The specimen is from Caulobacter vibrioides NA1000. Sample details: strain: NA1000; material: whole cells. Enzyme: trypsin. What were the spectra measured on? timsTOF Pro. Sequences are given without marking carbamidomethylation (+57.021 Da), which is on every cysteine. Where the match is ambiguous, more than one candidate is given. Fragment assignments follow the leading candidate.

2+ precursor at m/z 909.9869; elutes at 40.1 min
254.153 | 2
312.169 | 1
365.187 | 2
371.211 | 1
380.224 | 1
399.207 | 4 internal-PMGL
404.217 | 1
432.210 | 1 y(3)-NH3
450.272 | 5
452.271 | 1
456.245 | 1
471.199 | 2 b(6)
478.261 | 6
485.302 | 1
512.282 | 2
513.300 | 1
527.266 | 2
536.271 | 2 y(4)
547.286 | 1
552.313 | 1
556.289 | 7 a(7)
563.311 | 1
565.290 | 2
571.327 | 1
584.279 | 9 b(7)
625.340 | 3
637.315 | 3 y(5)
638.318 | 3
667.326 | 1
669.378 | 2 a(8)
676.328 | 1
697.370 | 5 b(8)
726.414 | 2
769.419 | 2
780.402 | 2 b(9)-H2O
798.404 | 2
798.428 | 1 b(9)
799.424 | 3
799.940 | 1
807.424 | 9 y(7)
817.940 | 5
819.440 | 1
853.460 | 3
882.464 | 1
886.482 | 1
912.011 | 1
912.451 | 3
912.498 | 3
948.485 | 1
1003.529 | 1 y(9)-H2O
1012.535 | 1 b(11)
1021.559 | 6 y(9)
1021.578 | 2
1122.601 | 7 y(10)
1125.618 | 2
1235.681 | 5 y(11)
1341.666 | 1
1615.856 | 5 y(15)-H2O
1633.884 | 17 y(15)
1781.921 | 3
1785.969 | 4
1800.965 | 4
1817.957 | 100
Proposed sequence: GGAPMGLLTLTGLTSHHR
Match probability: 0.90
Precursor mass error: +1.2 ppm | Explained intensity: 32% | Bond coverage: 8 of 17 | Protein's organism: Caulobacter vibrioides | Order taken from the database: G1-A3, P4-G6, L10-T11, G12-L13, S15-R18